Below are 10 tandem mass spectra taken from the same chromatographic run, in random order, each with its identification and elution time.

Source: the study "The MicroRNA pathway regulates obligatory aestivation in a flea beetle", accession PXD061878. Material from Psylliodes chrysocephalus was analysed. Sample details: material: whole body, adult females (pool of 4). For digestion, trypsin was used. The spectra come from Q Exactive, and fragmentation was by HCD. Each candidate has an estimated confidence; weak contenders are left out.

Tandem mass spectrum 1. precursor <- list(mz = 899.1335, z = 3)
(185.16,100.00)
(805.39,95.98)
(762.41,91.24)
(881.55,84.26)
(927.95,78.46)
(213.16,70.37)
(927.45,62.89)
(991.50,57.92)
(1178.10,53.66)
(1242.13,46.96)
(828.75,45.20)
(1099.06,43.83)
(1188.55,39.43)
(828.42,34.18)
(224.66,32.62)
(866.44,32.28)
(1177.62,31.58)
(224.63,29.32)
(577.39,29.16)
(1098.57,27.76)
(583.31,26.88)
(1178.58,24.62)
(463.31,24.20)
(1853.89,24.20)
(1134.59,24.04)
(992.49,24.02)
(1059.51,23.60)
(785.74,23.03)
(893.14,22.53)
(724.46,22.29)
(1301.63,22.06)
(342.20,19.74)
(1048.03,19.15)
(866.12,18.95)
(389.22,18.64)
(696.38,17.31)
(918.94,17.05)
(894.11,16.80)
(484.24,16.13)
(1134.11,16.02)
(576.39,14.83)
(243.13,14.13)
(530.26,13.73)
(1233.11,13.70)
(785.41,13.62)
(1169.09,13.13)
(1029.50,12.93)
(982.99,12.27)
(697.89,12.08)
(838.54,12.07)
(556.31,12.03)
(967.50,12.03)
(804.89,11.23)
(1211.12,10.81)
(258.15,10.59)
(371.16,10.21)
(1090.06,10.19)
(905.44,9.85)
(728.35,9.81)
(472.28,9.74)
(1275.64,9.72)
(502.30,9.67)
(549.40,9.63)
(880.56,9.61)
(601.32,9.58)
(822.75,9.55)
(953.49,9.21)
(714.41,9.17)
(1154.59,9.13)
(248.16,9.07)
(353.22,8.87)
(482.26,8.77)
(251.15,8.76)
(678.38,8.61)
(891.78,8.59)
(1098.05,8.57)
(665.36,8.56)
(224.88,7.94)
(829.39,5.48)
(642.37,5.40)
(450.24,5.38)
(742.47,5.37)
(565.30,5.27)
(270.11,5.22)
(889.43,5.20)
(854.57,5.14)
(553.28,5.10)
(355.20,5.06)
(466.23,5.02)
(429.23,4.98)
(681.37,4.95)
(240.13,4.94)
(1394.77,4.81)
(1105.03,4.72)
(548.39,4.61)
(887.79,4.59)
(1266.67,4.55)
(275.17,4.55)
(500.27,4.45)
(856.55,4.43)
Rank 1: VLESATIKPVNNQIEC[+57.0215]HPYLNQK
Confidence: confident
Ion assignments:
275.17  y2
389.22  y3
502.30  y4
665.36  y5
762.41  y6
450.24  y7++
1059.51  y8
530.26  y8++
1188.55  y9
1301.63  y10
829.39  y13++
1853.89  y15
927.45  y15++
991.50  y16++
1048.03  y17++
1098.57  y18++
1177.62  y20++
785.41  y20+++
1242.13  y21++
828.42  y21+++
213.16  b2
342.20  b3
429.23  b4
500.27  b5
601.32  b6
714.41  b7
1394.77  b13
697.89  b13++
967.50  b17++
1211.12  b21++
258.15  y2-NH3
918.94  y15-NH3++
982.99  y16-NH3++
1090.06  y18-NH3++
1169.09  y20-NH3++
1233.11  y21-H2O++
482.26  b5-H2O
583.31  b6-H2O
185.16  a2
472.28  a5
893.14  precursor-H2O+++
243.13  internal LE
785.74  y20+++ iso1
927.95  y15++ iso1
1099.06  y18++ iso1
RT (min): 32.0

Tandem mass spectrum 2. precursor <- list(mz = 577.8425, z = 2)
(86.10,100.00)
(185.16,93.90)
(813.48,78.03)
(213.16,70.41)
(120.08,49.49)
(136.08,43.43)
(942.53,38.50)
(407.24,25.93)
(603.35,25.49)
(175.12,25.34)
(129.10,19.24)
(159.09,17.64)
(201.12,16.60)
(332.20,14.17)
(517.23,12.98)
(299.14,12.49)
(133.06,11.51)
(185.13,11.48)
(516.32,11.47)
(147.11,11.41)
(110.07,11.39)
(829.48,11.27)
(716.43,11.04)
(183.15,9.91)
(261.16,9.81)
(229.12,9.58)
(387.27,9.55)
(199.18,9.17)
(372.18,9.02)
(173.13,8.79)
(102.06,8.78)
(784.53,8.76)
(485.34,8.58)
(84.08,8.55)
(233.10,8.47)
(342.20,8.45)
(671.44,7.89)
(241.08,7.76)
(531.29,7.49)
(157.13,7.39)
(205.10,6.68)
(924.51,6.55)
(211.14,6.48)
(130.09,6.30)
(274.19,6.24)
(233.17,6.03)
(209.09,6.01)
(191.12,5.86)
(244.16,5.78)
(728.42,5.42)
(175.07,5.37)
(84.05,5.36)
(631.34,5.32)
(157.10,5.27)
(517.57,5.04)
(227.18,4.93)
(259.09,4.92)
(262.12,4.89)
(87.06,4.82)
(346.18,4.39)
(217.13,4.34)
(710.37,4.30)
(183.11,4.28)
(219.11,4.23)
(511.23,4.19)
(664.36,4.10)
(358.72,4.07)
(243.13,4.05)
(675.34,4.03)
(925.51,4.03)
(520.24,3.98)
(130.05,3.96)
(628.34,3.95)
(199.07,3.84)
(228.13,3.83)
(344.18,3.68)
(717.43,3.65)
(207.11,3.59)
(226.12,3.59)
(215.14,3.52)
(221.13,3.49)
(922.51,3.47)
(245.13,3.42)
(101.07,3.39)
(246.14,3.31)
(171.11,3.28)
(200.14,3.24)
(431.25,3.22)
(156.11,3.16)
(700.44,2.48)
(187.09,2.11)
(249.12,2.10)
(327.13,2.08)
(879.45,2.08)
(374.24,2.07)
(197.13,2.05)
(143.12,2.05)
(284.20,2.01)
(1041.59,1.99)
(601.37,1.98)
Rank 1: LVEPLSEIVR
Confidence: confident
Ion assignments:
175.12  y1
274.19  y2
387.27  y3
516.32  y4
603.35  y5
716.43  y6
358.72  y6++
813.48  y7
407.24  y7++
942.53  y8
1041.59  y9
213.16  b2
342.20  b3
924.51  y8-H2O
925.51  y8-NH3
185.16  a2
173.13  internal LS-CO
183.11  internal LS-H2O
183.15  internal PL-CO
201.12  internal LS
211.14  internal PL
215.14  internal EI-CO
229.12  internal VE
243.13  internal EI
84.05  immonium E-H2O
86.10  immonium L/I
102.06  immonium E
RT (min): 50.8

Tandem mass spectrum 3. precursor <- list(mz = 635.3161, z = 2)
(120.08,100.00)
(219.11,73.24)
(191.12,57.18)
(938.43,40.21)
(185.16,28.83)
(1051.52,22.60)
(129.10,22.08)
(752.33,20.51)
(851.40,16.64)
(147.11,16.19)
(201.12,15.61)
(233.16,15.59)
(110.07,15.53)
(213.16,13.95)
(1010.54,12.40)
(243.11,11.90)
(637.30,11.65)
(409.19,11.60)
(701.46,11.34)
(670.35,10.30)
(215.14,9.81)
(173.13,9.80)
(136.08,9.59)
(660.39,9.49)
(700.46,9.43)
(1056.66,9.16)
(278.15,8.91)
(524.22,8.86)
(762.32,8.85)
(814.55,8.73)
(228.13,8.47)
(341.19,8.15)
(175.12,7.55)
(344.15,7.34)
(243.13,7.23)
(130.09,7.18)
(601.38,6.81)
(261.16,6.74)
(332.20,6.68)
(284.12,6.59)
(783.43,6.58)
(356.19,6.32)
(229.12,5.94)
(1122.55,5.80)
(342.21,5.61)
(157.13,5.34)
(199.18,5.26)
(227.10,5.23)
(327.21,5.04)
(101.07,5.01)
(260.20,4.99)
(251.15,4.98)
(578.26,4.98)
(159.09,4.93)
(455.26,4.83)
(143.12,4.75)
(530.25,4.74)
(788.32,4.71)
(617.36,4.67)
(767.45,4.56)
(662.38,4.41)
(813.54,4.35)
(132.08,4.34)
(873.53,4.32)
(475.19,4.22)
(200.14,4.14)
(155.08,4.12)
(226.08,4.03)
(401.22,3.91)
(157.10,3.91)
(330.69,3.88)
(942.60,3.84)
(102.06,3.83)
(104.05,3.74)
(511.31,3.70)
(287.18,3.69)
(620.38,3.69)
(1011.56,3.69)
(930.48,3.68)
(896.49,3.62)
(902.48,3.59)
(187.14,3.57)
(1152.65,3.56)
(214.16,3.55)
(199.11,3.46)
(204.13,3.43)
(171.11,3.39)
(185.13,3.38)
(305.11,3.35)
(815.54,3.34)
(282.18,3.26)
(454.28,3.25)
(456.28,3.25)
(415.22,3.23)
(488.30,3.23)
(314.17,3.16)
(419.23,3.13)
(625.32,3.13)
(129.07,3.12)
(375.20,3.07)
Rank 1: FALSVDLDMMK
Confidence: confident
Ion assignments:
147.11  y1
278.15  y2
409.19  y3
524.22  y4
637.30  y5
752.33  y6
851.40  y7
938.43  y8
1051.52  y9
1122.55  y10
219.11  b2
332.20  b3
419.23  b4
129.10  y1-H2O
130.09  y1-NH3
401.22  b4-H2O
191.12  a2
157.13  internal AL-CO
173.13  internal LS-CO
185.13  internal AL
201.12  internal LS
229.12  internal DL
344.15  internal DLD
415.22  internal LSVD
475.19  internal DLDM
104.05  immonium M
120.08  immonium F
RT (min): 68.2

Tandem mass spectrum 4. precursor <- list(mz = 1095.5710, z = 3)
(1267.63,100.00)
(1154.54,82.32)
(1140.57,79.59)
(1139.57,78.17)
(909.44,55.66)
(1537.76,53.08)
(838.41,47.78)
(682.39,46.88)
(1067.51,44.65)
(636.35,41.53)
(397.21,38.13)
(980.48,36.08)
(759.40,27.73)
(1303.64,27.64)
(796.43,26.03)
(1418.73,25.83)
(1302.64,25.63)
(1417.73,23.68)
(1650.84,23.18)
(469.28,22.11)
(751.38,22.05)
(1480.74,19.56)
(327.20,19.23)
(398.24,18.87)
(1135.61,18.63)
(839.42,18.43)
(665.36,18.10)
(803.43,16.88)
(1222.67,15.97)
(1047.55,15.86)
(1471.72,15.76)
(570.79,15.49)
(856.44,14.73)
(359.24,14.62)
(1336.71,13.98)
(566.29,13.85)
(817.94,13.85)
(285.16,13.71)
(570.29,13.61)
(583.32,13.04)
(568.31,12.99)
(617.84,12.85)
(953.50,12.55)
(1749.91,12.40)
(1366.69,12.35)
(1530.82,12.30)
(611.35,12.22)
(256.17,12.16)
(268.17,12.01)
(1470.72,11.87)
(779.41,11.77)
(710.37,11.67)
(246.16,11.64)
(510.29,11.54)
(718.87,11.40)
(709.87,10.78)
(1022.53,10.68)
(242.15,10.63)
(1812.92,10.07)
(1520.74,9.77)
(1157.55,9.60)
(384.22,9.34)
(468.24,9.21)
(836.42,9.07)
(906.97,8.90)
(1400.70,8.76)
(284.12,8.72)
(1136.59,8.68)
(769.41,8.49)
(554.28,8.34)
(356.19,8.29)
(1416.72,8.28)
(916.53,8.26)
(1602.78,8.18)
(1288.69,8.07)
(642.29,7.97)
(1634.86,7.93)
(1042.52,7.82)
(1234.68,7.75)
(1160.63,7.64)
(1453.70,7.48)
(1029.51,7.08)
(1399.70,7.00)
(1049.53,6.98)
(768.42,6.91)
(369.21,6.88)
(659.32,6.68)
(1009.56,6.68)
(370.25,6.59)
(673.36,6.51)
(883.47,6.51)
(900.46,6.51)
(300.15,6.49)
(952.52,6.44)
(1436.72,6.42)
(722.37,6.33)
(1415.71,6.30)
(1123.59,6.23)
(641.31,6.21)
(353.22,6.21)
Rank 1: AALAAANVNPEIVDSVVIGNVISSAASDGGYLAR
Confidence: confident
Ion assignments:
246.16  y2
359.24  y3
636.35  y6
751.38  y7
838.41  y8
909.44  y9
980.48  y10
1067.51  y11
1154.54  y12
1267.63  y13
1366.69  y14
1480.74  y15
1537.76  y16
1650.84  y17
1749.91  y18
256.17  b3
327.20  b4
398.24  b5
469.28  b6
583.32  b7
682.39  b8
796.43  b9
1022.53  b11
1135.61  b12
1234.68  b13
1634.86  b17
1520.74  y16-NH3
1123.59  y23-NH3++
566.29  b7-NH3
665.36  b8-NH3
779.41  b9-NH3
1418.73  b15-H2O
285.16  internal ANV
356.19  internal AANV
384.22  internal VIGN
554.28  internal PEIVD
641.31  internal PEIVDS
Probably co-isolated: LGTC[+57.0215]NLIEQIMIGEDTLLR, 2+, precursor 1095.07. Ions: b6 659.32, y7 803.43, b9 1029.51, y9 1047.55, y10 1160.63, y11 1288.69, y12 1417.73, y13 1530.82
RT (min): 85.2

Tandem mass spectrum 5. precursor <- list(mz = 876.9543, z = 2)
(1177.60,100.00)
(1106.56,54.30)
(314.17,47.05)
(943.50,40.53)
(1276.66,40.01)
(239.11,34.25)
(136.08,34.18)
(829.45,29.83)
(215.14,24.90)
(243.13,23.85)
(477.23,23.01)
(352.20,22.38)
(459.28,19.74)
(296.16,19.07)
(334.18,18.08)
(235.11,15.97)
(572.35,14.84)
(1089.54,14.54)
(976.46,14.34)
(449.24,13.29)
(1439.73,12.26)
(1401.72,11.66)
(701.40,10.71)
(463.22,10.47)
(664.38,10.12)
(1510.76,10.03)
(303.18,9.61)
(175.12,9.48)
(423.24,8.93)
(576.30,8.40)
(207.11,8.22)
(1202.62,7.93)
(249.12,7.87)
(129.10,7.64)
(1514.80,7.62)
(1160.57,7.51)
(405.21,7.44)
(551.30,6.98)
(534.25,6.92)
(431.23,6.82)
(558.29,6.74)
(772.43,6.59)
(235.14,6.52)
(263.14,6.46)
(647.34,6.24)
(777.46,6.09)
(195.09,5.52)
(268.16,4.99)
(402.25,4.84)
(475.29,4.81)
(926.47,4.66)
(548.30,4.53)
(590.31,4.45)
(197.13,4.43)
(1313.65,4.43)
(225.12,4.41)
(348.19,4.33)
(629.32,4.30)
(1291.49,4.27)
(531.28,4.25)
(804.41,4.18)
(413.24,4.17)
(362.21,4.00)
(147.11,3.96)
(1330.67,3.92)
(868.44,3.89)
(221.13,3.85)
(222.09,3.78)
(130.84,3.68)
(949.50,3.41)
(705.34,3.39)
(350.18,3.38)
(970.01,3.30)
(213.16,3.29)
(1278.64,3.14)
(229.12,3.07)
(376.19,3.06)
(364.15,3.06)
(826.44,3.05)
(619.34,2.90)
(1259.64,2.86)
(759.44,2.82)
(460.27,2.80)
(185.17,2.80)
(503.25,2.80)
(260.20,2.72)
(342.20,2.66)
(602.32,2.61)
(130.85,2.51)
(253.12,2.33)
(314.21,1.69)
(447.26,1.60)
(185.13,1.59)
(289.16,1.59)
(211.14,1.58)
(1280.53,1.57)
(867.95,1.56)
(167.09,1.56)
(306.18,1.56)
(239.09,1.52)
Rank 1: THLAQLLGDVDDNTLK
Confidence: fairly confident
Ion assignments:
147.11  y1
260.20  y2
475.29  y4
590.31  y5
705.34  y6
804.41  y7
976.46  y9
1089.54  y10
1202.62  y11
1330.67  y12
1401.72  y13
1514.80  y14
826.44  y15++
239.11  b2
352.20  b3
423.24  b4
551.30  b5
664.38  b6
777.46  b7
949.50  b9
1278.64  b12
129.10  y1-H2O
1313.65  y12-NH3
647.34  b6-NH3
759.44  b7-H2O
867.95  precursor-H2O++
868.44  precursor-NH3++
RT (min): 48.3

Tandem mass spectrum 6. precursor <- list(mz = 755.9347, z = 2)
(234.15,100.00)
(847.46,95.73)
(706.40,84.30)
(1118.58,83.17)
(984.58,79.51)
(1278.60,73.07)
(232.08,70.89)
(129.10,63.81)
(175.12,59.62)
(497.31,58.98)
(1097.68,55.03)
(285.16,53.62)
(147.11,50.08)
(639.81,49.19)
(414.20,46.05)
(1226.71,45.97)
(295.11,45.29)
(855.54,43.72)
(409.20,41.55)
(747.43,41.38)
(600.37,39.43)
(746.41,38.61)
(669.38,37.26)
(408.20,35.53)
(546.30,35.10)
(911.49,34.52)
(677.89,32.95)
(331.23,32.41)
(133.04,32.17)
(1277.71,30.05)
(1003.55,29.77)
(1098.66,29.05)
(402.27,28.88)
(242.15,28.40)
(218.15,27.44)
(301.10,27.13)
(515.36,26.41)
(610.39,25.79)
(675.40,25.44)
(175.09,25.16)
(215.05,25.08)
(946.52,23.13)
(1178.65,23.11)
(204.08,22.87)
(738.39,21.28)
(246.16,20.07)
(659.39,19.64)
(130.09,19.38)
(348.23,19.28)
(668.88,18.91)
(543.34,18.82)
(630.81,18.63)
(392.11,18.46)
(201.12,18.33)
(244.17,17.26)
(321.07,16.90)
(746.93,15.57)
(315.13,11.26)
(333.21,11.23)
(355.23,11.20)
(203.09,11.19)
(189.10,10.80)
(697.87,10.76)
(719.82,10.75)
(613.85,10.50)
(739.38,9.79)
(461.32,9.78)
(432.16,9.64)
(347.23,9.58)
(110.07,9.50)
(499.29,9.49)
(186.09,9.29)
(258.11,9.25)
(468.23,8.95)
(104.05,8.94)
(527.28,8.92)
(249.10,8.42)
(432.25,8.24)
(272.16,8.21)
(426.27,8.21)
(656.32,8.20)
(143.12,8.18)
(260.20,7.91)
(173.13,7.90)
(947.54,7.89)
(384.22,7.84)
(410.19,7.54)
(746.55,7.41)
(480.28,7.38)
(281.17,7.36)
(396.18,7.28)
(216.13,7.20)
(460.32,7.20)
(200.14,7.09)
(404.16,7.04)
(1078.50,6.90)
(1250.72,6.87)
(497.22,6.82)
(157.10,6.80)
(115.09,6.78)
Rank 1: VGQEIEVRPGLVSK
Confidence: confident
Ion assignments:
147.11  y1
234.15  y2
333.21  y3
600.37  y6
855.54  y8
984.58  y9
1226.71  y11
613.85  y11++
677.89  y12++
706.40  y13++
157.10  b2
285.16  b3
414.20  b4
527.28  b5
656.32  b6
911.49  b8
1178.65  b11
1277.71  b12
130.09  y1-NH3
216.13  y2-H2O
668.88  y12-H2O++
396.18  b4-H2O
129.10  a2
499.29  a5
746.93  precursor-H2O++
315.13  internal GQE
RT (min): 27.3

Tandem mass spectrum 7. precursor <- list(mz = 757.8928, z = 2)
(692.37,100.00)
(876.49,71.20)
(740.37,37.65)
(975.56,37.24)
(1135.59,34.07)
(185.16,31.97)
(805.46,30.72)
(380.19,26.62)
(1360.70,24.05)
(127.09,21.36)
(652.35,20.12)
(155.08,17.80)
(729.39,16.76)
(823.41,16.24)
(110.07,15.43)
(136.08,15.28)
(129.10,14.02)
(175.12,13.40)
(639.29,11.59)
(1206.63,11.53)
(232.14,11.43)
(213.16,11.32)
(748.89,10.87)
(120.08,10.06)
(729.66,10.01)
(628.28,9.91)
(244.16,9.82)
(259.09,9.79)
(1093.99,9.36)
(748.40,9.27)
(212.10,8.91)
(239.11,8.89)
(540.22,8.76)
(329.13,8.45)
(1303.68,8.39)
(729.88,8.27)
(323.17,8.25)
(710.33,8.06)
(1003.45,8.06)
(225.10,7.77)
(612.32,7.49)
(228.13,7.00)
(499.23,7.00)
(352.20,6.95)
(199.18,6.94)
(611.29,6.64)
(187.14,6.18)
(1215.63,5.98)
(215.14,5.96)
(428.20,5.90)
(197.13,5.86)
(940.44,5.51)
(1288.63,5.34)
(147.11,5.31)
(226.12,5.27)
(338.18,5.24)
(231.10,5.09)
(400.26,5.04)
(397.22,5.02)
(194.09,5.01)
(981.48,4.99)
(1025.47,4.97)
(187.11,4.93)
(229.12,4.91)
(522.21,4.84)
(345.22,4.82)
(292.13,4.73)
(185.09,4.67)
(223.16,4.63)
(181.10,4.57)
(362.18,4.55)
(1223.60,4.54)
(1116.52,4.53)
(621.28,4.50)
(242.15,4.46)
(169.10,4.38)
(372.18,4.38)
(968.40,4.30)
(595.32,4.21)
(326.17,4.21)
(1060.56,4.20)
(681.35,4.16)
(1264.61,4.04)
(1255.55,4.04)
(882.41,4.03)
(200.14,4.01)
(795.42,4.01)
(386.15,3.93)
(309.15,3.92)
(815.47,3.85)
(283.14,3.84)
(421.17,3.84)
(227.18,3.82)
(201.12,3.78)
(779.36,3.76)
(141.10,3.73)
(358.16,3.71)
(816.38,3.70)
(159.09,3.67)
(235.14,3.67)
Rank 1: GPGPAC[+57.0215]VALPSYIGR
Confidence: confident
Ion assignments:
175.12  y1
232.14  y2
345.22  y3
595.32  y5
692.37  y6
805.46  y7
876.49  y8
975.56  y9
1135.59  y10
1206.63  y11
1303.68  y12
652.35  y12++
1360.70  y13
729.39  y14++
155.08  b2
212.10  b3
309.15  b4
380.19  b5
540.22  b6
639.29  b7
710.33  b8
823.41  b9
194.09  b3-H2O
362.18  b5-H2O
522.21  b6-H2O
621.28  b7-H2O
127.09  a2
352.20  a5
795.42  a9
748.89  precursor-H2O++
141.10  internal PA-CO
169.10  internal PA
185.09  internal PS
323.17  internal PGPA
329.13  internal PAC[+57.0215]
386.15  internal GPAC[+57.0215]
428.20  internal PAC[+57.0215]V
612.32  internal PAC[+57.0215]VAL
136.08  immonium Y
RT (min): 49.2

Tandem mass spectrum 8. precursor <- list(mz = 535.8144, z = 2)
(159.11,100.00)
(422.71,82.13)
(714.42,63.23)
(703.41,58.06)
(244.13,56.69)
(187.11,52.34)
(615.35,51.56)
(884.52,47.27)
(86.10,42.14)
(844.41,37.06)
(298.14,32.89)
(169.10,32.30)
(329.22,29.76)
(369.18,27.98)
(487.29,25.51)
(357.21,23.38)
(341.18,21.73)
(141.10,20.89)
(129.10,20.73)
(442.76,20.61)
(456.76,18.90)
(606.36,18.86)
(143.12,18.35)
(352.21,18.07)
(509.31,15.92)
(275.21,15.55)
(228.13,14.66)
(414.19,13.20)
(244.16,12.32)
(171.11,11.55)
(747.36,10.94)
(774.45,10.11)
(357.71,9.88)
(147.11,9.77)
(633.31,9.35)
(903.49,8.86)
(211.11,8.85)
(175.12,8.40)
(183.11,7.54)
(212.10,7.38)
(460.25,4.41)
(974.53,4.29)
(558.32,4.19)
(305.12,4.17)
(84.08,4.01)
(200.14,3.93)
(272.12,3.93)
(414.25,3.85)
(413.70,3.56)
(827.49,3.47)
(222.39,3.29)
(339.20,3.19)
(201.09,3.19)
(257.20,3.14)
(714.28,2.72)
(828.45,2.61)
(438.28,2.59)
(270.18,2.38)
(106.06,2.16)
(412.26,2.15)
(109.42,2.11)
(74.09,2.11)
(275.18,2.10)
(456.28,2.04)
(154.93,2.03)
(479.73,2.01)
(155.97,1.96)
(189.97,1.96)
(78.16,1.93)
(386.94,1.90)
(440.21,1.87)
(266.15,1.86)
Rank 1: SVGIVGAPDKK
Confidence: confident
Ion assignments:
147.11  y1
275.21  y2
487.29  y4
558.32  y5
615.35  y6
714.42  y7
357.71  y7++
827.49  y8
414.25  y8++
884.52  y9
442.76  y9++
187.11  b2
244.13  b3
357.21  b4
456.28  b5
129.10  y1-H2O
257.20  y2-H2O
169.10  b2-H2O
339.20  b4-H2O
438.28  b5-H2O
159.11  a2
329.22  a4
143.12  internal GI-CO
171.11  internal GI
228.13  internal VGA
270.18  internal VGI
341.18  internal PDK
84.08  immonium K-NH3
86.10  immonium L/I
RT (min): 16.8

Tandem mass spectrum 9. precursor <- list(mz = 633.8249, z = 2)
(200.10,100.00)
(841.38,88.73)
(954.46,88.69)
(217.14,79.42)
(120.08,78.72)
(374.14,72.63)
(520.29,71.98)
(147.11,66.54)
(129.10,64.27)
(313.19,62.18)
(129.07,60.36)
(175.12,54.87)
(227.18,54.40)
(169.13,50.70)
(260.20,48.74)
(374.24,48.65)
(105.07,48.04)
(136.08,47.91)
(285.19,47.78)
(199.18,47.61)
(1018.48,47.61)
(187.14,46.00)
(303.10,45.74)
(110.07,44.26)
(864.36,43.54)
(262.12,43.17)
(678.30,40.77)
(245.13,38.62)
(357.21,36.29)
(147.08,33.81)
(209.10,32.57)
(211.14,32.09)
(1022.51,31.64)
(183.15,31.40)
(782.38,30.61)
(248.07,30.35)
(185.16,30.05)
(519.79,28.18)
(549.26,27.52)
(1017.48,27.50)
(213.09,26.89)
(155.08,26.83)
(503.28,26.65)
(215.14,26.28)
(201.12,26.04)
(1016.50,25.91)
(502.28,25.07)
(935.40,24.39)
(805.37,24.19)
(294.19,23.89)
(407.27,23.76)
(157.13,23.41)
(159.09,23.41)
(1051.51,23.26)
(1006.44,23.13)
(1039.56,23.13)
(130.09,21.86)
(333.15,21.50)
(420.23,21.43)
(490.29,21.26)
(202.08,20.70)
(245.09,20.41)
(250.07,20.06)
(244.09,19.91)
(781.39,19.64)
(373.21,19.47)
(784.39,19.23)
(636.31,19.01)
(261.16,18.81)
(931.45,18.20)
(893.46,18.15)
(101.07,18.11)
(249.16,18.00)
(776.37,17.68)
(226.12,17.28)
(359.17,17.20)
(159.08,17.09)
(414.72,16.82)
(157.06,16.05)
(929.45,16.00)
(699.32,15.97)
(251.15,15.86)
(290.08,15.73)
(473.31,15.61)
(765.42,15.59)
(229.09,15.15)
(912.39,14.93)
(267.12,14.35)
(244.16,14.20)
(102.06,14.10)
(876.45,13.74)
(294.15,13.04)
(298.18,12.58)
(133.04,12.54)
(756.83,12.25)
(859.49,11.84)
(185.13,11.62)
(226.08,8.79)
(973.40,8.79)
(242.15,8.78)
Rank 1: IMEQYEVNLK
Confidence: confident
Ion assignments:
147.11  y1
260.20  y2
374.24  y3
473.31  y4
765.42  y6
893.46  y7
1022.51  y8
245.13  b2
129.10  y1-H2O
130.09  y1-NH3
357.21  y3-NH3
876.45  y7-NH3
217.14  a2
101.07  immonium Q
102.06  immonium E
136.08  immonium Y
RT (min): 35.8

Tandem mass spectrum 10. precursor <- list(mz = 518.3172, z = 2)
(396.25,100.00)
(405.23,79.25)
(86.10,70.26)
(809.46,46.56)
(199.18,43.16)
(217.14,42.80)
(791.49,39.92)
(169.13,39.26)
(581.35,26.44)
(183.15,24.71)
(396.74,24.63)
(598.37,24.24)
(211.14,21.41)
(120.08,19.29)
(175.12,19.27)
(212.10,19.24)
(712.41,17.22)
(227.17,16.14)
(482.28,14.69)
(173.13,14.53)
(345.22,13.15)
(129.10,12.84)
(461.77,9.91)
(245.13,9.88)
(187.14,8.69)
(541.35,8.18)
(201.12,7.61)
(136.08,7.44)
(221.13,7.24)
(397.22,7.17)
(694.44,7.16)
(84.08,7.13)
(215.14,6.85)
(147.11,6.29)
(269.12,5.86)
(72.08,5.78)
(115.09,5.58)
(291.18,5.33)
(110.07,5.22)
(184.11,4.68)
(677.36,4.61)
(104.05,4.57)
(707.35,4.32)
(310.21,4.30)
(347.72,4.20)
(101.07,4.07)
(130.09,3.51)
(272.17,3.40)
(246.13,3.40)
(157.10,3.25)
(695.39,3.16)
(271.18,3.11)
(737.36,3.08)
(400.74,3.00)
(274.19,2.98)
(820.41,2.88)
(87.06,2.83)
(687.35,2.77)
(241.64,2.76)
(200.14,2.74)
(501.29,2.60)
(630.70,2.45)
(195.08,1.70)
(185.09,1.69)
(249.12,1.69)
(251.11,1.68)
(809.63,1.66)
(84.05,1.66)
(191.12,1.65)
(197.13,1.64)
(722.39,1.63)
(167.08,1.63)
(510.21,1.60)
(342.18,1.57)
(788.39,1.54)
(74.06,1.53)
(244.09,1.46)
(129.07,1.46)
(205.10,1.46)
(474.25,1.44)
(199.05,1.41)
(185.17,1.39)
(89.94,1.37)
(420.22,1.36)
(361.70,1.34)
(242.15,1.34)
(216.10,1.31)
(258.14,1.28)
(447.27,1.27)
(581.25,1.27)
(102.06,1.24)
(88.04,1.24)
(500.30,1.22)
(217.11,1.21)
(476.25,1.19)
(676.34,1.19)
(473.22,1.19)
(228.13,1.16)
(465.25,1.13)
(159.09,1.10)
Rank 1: ILPNGPVAVR
Confidence: confident
Ion assignments:
175.12  y1
274.19  y2
345.22  y3
541.35  y5
271.18  y5++
598.37  y6
712.41  y7
809.46  y8
405.23  y8++
461.77  y9++
227.17  b2
695.39  y7-NH3
199.18  a2
269.12  internal PNG
72.08  immonium V
86.10  immonium L/I
87.06  immonium N
RT (min): 29.6